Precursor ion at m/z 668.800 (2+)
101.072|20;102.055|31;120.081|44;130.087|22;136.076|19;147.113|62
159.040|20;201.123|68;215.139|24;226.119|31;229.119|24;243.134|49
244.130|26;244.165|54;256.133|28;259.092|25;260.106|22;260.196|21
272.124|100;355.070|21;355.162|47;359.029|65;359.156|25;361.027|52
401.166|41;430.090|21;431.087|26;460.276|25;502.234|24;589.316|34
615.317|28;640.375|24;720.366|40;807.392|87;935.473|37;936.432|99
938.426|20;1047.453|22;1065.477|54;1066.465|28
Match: [+43.0058]-DLEESMEEALK
How sure: almost certain, 99%
Could also be: none found
Chemical formula: C54H89N13O24S | Monoisotopic mass: 1335.5864 Da | Backbone bonds with an ion: 9 of 10 | Taxon: Homo sapiens | Measured neutral mass: 1335.585 Da | Order taken from the database: E8-A9
Assigned peaks: 272.124 (b2), 936.432 (y8), 807.392 (y7), 147.113 (y1), 1065.477 (y9), 243.134 (internal LE), 401.166 (b3), 720.366 (y6), 589.316 (y5), 102.055 (imm. E), 244.130 (a2), 259.092 (internal EE), 460.276 (y4), 215.139 (internal LE-CO), 130.087 (y1-NH3), 260.196 (y2), 159.040 (b1)

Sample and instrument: The sample analysed here came from Homo sapiens. Enzymatic digestion was performed using trypsin. Peptide fragmentation: HCD.